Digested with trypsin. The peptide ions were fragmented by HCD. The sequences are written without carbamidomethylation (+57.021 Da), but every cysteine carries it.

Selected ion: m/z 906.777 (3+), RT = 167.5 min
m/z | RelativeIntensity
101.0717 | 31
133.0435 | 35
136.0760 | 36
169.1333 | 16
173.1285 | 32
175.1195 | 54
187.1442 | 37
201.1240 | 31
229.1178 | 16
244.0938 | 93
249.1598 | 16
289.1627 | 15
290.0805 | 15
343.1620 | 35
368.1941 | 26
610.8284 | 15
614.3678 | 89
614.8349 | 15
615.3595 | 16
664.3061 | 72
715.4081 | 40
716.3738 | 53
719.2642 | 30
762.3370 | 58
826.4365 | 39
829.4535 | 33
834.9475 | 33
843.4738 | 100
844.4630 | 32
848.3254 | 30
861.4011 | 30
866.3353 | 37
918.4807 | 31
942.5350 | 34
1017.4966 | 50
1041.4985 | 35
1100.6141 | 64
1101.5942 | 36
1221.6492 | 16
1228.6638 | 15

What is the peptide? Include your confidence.
- DQVSCEFPSPETIQGTVQTPVTAAR (confident, 99%)

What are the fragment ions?
175.1195	y1
614.3678	y6
715.4081	y7
843.4738	y8
942.5350	y9
1100.6141	y11
1228.6638	y12
614.8349	y12^2
834.9475	y16^2
244.0938	b2
343.1620	b3
719.2642	b6
866.3353	b7
826.4365	y8-NH3
918.4807	y18-NH3^2
848.3254	b7-H2O
173.1285	internal-TV-CO
201.1240	internal-TV
290.0805	internal-CE
101.0717	immonium Q
133.0435	immonium C(cam)

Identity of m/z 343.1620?
The peak at m/z 343.1620 comes from b3, that is, the first 3 residues (DQV), charge 1+.

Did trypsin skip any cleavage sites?
No, none.